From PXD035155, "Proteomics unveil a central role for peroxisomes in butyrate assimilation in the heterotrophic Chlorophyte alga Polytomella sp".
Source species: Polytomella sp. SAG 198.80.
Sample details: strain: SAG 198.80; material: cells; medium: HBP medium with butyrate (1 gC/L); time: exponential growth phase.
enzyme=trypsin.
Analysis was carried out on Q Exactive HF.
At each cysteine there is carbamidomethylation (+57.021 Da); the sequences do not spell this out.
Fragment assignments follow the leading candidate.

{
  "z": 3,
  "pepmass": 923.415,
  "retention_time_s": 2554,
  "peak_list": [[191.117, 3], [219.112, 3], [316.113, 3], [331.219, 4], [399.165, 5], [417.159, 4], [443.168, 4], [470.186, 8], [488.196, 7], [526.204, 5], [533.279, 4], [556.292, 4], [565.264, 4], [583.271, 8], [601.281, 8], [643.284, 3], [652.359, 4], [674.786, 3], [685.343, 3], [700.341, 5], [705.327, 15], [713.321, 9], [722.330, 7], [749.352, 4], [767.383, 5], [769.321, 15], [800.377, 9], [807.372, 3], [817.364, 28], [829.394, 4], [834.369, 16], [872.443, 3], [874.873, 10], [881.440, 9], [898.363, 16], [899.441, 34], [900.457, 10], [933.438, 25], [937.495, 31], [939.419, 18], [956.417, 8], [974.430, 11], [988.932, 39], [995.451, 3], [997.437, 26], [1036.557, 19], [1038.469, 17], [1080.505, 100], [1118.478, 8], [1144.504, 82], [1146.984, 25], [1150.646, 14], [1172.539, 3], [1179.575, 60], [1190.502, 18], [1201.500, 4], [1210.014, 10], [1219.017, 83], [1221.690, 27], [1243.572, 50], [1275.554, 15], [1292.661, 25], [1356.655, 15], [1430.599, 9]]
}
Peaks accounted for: y2 at 331.219, y7 at 974.430, y11 2+ at 674.786, y14 2+ at 817.364, y15 2+ at 874.873, y17 2+ at 988.932, y18 2+ at 1038.469, y19 2+ at 1118.478, y20 2+ at 1146.984, y21 2+ at 1190.502, y22 2+ at 1219.017, y23 2+ at 1275.554, b2 at 219.112, y7-H2O at 956.417, y12-NH3 at 1430.599, y22-H2O 2+ at 1210.014, a2 at 191.117
Peptide call: AFIGSGCVVEDSVVMGADYYDSDRR (confidence 99%)
PTMs: only the fixed ones | Chemical formula: C117H178N32O42S2 | Monoisotopic mass: 2767.2218 Da | Matched intensity: 28% | Backbone bonds with an ion: 12 of 24 | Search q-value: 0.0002 | Measured neutral mass: 2767.223 Da | Residues whose order the peaks leave open: A1-F2, V9-E10, S12-V14, M15-D18, Y19-D23
Probable second peptide in the scan: TAEDALVFVEGM(ox)QFDR [z=2] - b4 at 417.159, b5 at 488.196, b6 at 601.281, y6 at 769.321, y7 at 898.363, y8 at 997.437, y9 at 1144.504, y10 at 1243.572, y11 at 1356.655